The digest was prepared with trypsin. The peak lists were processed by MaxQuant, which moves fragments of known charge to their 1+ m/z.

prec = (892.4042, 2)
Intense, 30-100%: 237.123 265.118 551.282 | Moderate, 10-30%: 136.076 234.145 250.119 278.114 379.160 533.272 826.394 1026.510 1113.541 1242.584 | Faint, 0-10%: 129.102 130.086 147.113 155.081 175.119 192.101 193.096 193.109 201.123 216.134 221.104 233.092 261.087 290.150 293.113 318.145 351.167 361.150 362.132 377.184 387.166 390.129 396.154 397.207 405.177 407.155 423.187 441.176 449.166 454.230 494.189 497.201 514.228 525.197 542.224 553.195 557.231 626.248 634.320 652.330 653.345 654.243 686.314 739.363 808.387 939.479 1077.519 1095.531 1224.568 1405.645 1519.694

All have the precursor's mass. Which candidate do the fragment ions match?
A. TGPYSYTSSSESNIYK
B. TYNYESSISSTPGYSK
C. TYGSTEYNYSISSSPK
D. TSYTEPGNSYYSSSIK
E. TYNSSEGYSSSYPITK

Candidate B.

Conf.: near certain
Fragment ions:
m/z 147.113: y1
m/z 234.145: y2
m/z 397.207: y3
m/z 454.230: y4
m/z 551.282: y5
m/z 652.330: y6
m/z 739.363: y7
m/z 826.394: y8
m/z 939.479: y9
m/z 1026.510: y10
m/z 1113.541: y11
m/z 1242.584: y12
m/z 1405.645: y13
m/z 1519.694: y14
m/z 265.118: b2
m/z 379.160: b3
m/z 542.224: b4
m/z 129.102: y1-18
m/z 130.086: y1-17
m/z 216.134: y2-18
m/z 533.272: y5-18
m/z 634.320: y6-18
m/z 808.387: y8-18
m/z 1095.531: y11-18
m/z 1224.568: y12-18
m/z 361.150: b3-18
m/z 362.132: b3-17
m/z 525.197: b4-17
m/z 654.243: b5-17
m/z 237.123: a2
m/z 351.167: a3
m/z 514.228: a4
m/z 155.081: internal PG
m/z 201.123: internal SI
m/z 250.119: internal YN-28
m/z 278.114: internal YN
m/z 293.113: internal YE
m/z 318.145: internal PGY
m/z 405.177: internal PGYS
m/z 407.155: internal NYE
m/z 441.176: internal YNY
m/z 494.189: internal NYES
m/z 136.076: imm(Y)